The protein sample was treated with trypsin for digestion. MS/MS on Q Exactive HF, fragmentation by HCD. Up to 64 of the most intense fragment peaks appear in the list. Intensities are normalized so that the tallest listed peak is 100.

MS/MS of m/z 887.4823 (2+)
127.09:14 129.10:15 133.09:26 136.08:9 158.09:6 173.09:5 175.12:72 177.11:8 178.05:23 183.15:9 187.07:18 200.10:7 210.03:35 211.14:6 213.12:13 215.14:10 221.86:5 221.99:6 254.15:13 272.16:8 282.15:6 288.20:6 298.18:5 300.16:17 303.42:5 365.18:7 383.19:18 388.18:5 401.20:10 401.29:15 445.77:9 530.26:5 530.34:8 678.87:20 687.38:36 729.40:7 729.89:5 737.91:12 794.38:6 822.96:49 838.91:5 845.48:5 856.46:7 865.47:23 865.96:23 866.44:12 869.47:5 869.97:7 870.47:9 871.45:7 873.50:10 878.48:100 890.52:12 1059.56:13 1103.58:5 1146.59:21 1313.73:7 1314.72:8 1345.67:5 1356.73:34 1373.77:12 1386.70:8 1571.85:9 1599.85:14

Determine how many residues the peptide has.
16 residues.

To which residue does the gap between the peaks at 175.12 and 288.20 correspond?
Delta = 113.08; match: leucine or isoleucine (L/I) (residue mass 113.08).

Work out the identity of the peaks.
- 175.12: y1
- 288.20: y2
- 401.29: y3
- 530.34: y4
- 890.52: y7
- 687.38: y12++
- 737.91: y13++
- 822.96: y15++
- 187.07: b2
- 300.16: b3
- 401.20: b4
- 1599.85: b15
- 158.09: y1-NH3
- 873.50: y7-NH3
- 1059.56: y9-NH3
- 1146.59: y10-NH3
- 1356.73: y12-NH3
- 678.87: y12-NH3++
- 729.40: y13-NH3++
- 282.15: b3-H2O
- 383.19: b4-H2O
- 272.16: a3
- 1571.85: a15
- 878.48: prec-H2O++
- 183.15: int. PL-CO
- 211.14: int. PL
- 215.14: int. LT
- 298.18: int. PLS

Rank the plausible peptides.
EGLTPLSGEGFRELIR
Confidence: near certain, 99%

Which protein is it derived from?
Beta sliding clamp (dnaN, A0A0S4KQC7), residues 126 to 141.

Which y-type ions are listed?
y1, y2, y3, y4, y7, y12, y13 and y15.

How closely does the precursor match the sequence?
Referenced to the computed m/z of 887.4783, the error is +4.5 ppm.

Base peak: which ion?
Ion: prec-H2O++. m/z: 878.48. Corresponds to the whole peptide after loss of water.